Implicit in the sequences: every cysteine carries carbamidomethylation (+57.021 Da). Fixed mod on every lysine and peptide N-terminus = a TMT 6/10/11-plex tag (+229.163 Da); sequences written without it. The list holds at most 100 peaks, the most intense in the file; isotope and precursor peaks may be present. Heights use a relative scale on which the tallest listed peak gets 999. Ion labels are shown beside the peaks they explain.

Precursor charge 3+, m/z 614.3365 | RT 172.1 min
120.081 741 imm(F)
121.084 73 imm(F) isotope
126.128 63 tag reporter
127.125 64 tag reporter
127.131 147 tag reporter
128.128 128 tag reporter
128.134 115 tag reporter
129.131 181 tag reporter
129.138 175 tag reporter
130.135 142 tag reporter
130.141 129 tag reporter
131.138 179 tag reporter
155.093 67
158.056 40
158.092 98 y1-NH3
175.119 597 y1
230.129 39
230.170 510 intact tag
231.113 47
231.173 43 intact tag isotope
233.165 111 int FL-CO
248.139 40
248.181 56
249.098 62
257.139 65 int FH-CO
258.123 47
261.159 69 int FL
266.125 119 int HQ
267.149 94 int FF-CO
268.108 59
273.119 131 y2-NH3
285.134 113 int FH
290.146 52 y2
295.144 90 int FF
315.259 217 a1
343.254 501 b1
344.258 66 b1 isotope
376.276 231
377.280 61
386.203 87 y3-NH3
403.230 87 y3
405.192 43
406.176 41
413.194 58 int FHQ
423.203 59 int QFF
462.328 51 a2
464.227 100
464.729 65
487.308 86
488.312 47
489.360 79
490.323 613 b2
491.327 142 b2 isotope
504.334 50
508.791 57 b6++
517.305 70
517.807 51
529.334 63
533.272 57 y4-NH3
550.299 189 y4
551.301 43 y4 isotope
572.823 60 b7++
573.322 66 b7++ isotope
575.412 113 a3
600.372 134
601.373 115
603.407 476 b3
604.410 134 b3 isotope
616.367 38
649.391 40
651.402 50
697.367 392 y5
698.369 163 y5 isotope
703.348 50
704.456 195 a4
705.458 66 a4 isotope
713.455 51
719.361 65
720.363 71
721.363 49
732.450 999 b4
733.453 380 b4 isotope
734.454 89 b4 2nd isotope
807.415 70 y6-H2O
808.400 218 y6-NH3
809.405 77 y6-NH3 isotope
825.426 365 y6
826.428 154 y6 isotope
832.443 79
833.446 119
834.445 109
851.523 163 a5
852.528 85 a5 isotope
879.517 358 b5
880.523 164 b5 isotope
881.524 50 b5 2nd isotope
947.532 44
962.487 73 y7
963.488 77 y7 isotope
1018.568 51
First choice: IFLEFHQFFLDR
Confidence: very high, 99%
Backbone bonds with an ion: 11 of 11; Protein: Rho guanine nucleotide exchange factor 12 (ARHGEF12, Q9NZN5); Location: 421-432; Neutral mass: 1839.988 Da; Order not shown by the fragments: none

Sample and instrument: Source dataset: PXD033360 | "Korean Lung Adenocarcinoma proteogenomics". The sample derives from Homo sapiens. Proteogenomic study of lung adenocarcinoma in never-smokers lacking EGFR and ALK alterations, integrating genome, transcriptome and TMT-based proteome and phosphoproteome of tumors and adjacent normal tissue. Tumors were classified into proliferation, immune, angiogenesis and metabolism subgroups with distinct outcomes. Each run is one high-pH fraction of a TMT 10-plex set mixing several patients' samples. enzyme=trypsin. Spectra were acquired by HCD fragmentation; the instrument was Q Exactive.